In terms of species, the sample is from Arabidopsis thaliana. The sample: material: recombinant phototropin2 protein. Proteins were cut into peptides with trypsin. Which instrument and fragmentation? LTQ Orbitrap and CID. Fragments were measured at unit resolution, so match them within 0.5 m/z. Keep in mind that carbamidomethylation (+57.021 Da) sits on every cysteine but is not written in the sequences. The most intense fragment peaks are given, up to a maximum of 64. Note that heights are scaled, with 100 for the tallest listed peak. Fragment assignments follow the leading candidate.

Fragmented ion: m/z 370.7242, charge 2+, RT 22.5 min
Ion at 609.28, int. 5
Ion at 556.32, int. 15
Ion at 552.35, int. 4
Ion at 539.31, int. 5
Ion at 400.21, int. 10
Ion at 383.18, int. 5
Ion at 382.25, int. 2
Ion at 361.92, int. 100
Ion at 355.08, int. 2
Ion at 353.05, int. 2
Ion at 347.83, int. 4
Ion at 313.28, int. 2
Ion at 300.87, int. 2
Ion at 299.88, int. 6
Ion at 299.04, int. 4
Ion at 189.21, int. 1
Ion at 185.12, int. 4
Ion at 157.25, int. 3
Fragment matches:
- y2, 189.21
- y4, 400.21
- y5, 556.32
- b2, 185.12
- b5, 552.35
- b6, 609.28
- y4-H2O, 382.25
- y4-NH3, 383.18
- y5-NH3, 539.31
- a2, 157.25
- a3, 313.28
- parent-H2O^2, 361.92
Hits:
1) ALRPNGL (secure, 98%)
Modifications: none | Chemical formula: C32H57N11O9 | Mass error: -0.3 ppm | Bonds covered: 4 of 6 | Neutral mass: 739.434 Da | Order not fixed by the main ion series: A1-L2, P4-N5